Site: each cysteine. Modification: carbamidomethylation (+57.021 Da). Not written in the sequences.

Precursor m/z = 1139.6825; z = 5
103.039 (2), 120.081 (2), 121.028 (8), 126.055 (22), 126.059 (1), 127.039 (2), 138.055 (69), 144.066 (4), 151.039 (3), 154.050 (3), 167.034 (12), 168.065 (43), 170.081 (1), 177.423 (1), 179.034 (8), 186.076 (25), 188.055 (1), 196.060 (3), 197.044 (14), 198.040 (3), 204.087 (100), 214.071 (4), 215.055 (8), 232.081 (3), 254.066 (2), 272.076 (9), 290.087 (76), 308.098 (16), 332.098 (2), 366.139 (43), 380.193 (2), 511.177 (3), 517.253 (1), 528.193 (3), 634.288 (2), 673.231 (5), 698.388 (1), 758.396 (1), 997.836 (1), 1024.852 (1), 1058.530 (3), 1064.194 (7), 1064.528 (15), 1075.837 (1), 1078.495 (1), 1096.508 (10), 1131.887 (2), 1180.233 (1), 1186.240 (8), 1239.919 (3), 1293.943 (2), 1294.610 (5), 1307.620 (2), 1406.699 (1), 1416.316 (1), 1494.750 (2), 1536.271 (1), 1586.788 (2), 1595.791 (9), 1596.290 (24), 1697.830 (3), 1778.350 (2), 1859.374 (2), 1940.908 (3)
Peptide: unidentified

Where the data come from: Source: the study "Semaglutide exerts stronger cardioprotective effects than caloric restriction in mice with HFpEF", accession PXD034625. In terms of species, the sample is from Mus musculus. Conditions of this sample: material: blood plasma. Peptides were produced with trypsin as the protease. Fragmentation technique: HCD.